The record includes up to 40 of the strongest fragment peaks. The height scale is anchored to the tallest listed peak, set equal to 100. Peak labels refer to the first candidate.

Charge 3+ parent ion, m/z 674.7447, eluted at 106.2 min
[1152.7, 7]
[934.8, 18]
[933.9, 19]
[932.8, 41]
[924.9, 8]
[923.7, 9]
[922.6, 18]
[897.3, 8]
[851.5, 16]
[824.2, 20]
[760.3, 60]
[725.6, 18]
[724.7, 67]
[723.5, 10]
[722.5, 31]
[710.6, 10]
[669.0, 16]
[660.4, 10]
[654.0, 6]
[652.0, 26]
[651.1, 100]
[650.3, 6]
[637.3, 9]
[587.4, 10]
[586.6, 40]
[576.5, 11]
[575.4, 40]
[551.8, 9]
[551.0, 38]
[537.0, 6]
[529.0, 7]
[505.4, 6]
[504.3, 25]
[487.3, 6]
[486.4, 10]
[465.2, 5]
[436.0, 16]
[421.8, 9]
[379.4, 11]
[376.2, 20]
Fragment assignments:
| m/z | ion |
|---|---|
| 376.2 | y1 +K(tmt) |
| 504.3 | y2 +Q |
| 575.4 | y3 +A |
| 722.5 | y4 +F |
| 651.1 | b8++ |
| 724.7 | b9++ +F |
| 760.3 | b10++ +A |
| 824.2 | b11++ +Q |
| 486.4 | y2-H2O |
| 669.0 | parent-H2O+++ |
| 505.4 | y2 M+1 |
| 576.5 | y3 M+1 |
| 723.5 | y4 M+1 |
Candidates, best first:
1. (tmt)-K(tmt)ATLETPTFAQK(tmt) (99%)
Chemical formula: C84[13C]12H159N18[15N]3O25
Intensity explained: 52%
Cleavages seen: 4 of 11
Species: Homo sapiens
Measured neutral mass: 2021.212 Da
Residues the ladder does not order: K1-T8

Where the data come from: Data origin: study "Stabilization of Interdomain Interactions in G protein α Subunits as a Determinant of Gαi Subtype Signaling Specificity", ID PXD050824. The analysed material came from Homo sapiens. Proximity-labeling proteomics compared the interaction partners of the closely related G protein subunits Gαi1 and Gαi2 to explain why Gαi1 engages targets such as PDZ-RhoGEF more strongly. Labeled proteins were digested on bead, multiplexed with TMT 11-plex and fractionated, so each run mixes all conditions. The peptides result from digestion with trypsin. Fragmentation by CID; spectra measured on Orbitrap Fusion. Fragments were measured at unit resolution, so match them within 0.5 m/z.